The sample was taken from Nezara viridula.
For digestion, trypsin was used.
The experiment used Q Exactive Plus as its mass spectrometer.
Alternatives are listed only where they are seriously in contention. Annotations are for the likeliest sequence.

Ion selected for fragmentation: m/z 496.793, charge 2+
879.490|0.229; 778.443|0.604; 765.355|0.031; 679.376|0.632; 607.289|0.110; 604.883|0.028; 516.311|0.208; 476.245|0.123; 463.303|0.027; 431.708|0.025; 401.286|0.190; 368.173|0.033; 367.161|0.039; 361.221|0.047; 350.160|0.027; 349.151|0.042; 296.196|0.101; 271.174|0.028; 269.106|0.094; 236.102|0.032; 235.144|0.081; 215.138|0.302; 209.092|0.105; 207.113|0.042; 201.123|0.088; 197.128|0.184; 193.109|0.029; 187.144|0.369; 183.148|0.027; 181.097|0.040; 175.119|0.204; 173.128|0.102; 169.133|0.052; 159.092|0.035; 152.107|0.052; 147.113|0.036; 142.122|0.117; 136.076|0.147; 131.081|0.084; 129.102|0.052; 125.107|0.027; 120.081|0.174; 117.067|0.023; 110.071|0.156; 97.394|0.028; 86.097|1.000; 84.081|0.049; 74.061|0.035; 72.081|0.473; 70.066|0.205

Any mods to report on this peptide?
No modification to report.

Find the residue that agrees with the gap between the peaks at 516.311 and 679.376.
The gap is 163.065, which matches tyrosine (Y), residue mass 163.063.

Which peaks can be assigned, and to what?
175.12 y1; 401.29 y3; 516.31 y4; 679.38 y5; 778.44 y6; 879.49 y7; 215.14 b2; 271.17 y2-NH3; 197.13 b2-H2O; 296.20 b3-H2O; 187.14 a2; 173.13 int(TV-CO); 201.12 int(TV); 72.08 V immonium; 74.06 T immonium; 86.10 L/I immonium; 136.08 Y immonium

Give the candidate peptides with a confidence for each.
LTVYDIIR
Chance of being right: 99%

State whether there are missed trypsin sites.
Missed sites: 0.